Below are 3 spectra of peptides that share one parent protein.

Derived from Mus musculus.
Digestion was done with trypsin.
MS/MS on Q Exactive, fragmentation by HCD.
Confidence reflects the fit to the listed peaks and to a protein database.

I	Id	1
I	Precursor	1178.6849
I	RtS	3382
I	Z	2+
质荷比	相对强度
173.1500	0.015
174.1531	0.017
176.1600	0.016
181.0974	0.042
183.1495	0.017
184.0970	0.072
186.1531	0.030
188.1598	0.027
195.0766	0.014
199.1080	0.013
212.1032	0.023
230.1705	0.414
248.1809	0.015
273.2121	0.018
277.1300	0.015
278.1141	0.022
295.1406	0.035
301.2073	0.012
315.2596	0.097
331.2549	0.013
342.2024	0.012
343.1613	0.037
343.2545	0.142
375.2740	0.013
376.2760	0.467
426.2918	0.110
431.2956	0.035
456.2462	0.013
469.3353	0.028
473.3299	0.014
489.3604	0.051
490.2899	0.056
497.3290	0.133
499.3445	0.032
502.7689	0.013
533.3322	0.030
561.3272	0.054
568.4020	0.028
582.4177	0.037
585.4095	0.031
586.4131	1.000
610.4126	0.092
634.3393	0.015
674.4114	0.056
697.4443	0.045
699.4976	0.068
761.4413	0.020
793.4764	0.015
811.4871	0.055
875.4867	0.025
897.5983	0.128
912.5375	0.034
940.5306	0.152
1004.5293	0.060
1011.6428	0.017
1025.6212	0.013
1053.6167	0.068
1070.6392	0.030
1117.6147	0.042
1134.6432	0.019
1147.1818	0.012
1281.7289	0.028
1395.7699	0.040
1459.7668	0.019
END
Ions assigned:
y1 +K[TMT6plex]: 376.2760
y2 +L: 489.3604
y3 +P: 586.4131
y4 +I: 699.4976
y6 +PT: 897.5983
y7 +N: 1011.6428
b1 +[TMT6plex]-L: 343.2545
b2 +M[Oxidation]: 490.2899
b3 +A: 561.3272
b4 +L: 674.4114
b5 +S: 761.4413
b6 +N: 875.4867
b7 +E: 1004.5293
b8 +I: 1117.6147
b10 +K[Succinyl]N: 1459.7668
y3-H2O: 568.4020
b2-CH4SO: 426.2918
b3-CH4SO: 497.3290
b4-CH4SO: 610.4126
b5-CH4SO: 697.4443
b6-CH4SO: 811.4871
b7-CH4SO: 940.5306
b8-CH4SO: 1053.6167
b9-CH4SO: 1281.7289
b10-CH4SO: 1395.7699
a1: 315.2596
a3: 533.3322
internal-PT-H2O: 181.0974
internal-PT: 199.1080
internal-NP: 212.1032
internal-IK[Succinyl]: 342.2024
internal-K[Succinyl]N: 343.1613
internal-IK[Succinyl]N: 456.2462
whole tag: 230.1705
Match: [TMT6plex]-LM[Oxidation]ALSNEIK[Succinyl]NPTIPLK[TMT6plex]
Certainty: fairly confident

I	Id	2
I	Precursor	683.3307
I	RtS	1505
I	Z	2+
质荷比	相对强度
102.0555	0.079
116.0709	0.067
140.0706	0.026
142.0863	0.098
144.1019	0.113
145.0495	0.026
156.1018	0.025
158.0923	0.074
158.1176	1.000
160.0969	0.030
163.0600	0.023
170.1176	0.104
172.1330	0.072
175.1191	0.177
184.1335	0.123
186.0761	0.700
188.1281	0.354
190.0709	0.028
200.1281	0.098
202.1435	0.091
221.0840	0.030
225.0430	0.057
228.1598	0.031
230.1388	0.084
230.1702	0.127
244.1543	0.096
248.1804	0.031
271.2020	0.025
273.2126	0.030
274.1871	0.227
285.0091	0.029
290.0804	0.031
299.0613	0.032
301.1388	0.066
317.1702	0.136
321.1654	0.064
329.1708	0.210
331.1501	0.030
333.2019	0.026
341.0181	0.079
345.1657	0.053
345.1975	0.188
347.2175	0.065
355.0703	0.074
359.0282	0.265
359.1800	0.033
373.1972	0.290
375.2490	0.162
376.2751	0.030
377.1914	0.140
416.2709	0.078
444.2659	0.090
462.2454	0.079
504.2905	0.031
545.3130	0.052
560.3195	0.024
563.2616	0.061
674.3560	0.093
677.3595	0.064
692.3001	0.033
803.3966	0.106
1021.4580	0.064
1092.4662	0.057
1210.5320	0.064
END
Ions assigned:
y1 +R: 175.1191
y2 +V: 274.1871
y4 +C[Carbamidomethyl]E: 563.2616
y5 +E: 692.3001
y8 +VTE: 1021.4580
b1 +[TMT6plex]-D: 345.1975
b2 +V: 444.2659
b3 +T: 545.3130
b4 +E: 674.3560
b5 +E: 803.3966
b7 +C[Carbamidomethyl]E: 1092.4662
y1-NH3: 158.0923
a2: 416.2709
E immonium: 102.0555
whole tag: 230.1702
Match: [TMT6plex]-DVTEEC[Carbamidomethyl]EVR
Certainty: confident

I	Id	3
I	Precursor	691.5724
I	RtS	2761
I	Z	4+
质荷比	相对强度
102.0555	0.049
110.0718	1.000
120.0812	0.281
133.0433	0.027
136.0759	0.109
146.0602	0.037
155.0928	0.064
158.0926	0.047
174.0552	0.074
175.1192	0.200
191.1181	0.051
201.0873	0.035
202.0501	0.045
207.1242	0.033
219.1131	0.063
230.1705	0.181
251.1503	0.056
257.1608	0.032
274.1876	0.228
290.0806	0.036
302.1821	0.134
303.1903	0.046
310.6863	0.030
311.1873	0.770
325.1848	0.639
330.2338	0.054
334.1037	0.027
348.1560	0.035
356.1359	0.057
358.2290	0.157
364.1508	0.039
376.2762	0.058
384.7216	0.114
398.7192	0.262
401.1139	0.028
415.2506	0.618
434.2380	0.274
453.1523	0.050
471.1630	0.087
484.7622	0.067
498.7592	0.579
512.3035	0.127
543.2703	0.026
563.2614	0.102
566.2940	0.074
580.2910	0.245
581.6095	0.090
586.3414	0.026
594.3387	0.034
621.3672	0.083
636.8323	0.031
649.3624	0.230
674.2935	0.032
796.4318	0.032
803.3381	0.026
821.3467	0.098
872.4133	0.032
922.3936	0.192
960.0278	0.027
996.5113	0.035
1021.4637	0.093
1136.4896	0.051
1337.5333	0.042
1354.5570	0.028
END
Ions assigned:
y1 +R: 175.1192
y2 +V: 274.1876
y4 +C[Carbamidomethyl]E: 563.2614
y6 +EE: 821.3467
y7 +T: 922.3936
y8 +V: 1021.4637
y9 +D: 1136.4896
y10 +W[Dioxidation]: 1354.5570
b1 +[TMT6plex]-Q: 358.2290
b2 +G: 415.2506
b3 +P: 512.3035
b4 +H: 649.3624
b4++: 325.1848
b5 +F: 796.4318
b5++: 398.7192
b6++ +A: 434.2380
b7 +E: 996.5113
b7++: 498.7592
b8++ +Y: 580.2910
b9++ +L: 636.8323
b11+++ +HW[Dioxidation]: 543.2703
b12+++ +D: 581.6095
y1-NH3: 158.0926
y2-NH3: 257.1608
y5-H2O: 674.2935
y6-H2O: 803.3381
y10-NH3: 1337.5333
a1: 330.2338
a4: 621.3672
internal-FA-CO: 191.1181
internal-AE: 201.0873
internal-FA: 219.1131
internal-LH: 251.1503
internal-EC[Carbamidomethyl]: 290.0806
internal-W[Dioxidation]D: 334.1037
internal-FAE: 348.1560
internal-HW[Dioxidation]: 356.1359
internal-AEY: 364.1508
internal-HW[Dioxidation]D: 471.1630
E immonium: 102.0555
H immonium: 110.0718
F immonium: 120.0812
C(cam) immonium: 133.0433
Y immonium: 136.0759
whole tag: 230.1705
Match: [TMT6plex]-QGPHFAEYLHW[Dioxidation]DVTEEC[Carbamidomethyl]EVR
Certainty: fairly confident

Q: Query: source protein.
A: Myomesin 2 (Myom2, Q14BI5).

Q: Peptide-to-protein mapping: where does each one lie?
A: LMALSNEIKNPTIPLK (1004-1019), QGPHFAEYLHWDVTEECEVR (1128-1147), DVTEECEVR (1139-1147).

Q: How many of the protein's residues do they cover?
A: Of 1463 residues, they cover 36 (2%).